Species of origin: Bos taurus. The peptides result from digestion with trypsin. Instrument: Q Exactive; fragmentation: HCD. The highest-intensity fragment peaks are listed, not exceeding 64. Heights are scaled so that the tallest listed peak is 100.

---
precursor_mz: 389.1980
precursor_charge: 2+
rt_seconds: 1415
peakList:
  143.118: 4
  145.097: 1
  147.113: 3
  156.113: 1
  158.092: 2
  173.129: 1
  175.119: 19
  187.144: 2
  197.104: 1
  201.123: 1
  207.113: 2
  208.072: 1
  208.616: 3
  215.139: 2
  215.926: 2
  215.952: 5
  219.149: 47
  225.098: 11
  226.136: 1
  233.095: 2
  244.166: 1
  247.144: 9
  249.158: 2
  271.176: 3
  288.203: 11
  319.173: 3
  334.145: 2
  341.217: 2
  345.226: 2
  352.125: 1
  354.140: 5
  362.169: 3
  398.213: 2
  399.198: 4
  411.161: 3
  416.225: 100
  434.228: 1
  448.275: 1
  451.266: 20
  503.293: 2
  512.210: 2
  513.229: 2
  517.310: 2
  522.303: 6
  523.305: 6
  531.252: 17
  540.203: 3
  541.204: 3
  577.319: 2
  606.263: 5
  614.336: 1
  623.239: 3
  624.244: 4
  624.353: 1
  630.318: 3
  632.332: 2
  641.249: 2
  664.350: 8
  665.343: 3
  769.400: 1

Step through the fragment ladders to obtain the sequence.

Precursor m/z = 389.1980, charge = 2+, neutral mass = 776.381 Da.

We read the y series from the C-terminus, starting from water plus a proton (19.018):
y1 175.119: +156.101 = R
y3 319.173: +144.054 = possibly G + S
y4 416.225: +97.052 = P
y5 531.252: +115.027 = D
y6 630.318: +99.066 = V
Subtract the last y ion from the whole peptide (MH+): 147.07 = F

The b series is read from the N-terminus and starts from a proton (1.007):
b2 247.144: +246.137 = possibly F + V
b3 362.169: +115.025 = D

Putting the steps together: FVDP<gap 144.054>R. This is not a full sequence.

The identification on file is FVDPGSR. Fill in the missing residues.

GS weighs 144.053, for the gap of 144.054.
Total: 776.382 Da calculated, 776.381 Da from the precursor.

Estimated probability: 98%
Peak annotations: y(1)-NH3 = 158.092; y(1) = 175.119; y(4) 2+ = 208.616; a(2) = 219.149; b(2) = 247.144; y(3) = 319.173; b(3) = 362.169; y(4)-H2O = 398.213; y(4)-NH3 = 399.198; y(4) = 416.225; y(5) = 531.252; y(6) = 630.318